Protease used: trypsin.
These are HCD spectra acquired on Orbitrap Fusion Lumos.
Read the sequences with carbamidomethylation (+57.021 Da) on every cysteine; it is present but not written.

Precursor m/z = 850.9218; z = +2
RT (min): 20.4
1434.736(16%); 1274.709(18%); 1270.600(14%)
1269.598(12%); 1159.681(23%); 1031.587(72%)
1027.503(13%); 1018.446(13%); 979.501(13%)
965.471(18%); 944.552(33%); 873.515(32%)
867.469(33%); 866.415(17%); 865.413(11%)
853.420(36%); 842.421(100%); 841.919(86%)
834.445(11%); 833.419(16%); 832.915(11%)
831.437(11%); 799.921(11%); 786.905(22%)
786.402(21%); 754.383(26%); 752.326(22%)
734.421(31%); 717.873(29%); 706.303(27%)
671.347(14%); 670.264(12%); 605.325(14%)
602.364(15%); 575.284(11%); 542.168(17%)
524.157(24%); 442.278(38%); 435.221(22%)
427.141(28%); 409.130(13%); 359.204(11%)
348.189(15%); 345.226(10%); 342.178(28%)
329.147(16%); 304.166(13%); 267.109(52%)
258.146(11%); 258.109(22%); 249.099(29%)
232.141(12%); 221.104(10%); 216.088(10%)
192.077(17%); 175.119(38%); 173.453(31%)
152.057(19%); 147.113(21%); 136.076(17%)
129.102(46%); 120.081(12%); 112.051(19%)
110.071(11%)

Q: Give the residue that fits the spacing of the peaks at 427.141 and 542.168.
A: The residue mass of aspartate (D) is 115.027, which matches the gap of 115.027.

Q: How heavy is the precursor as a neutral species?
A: 1699.829 Da, from (m/z − 1.00728) × 2.

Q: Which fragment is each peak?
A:
842.42: p-H2O++ 13C
841.92: p-H2O++
1031.59: y11
267.11: b2
175.12: y1
944.55: y10
873.52: y9
717.87: y14++
249.10: b2-H2O
427.14: b3
524.16: b4-H2O
1159.68: y12
786.91: y15++ 13C
786.40: y15++
1274.71: y13
542.17: b4
1434.74: y14
602.36: y6
409.13: b3-H2O
670.26: b5
232.14: y2
258.15: internal-ASV
110.07: Imm-H
345.23: y3

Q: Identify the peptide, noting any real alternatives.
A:
1. EHCDKSAGTIASVIGR (prob. 99%)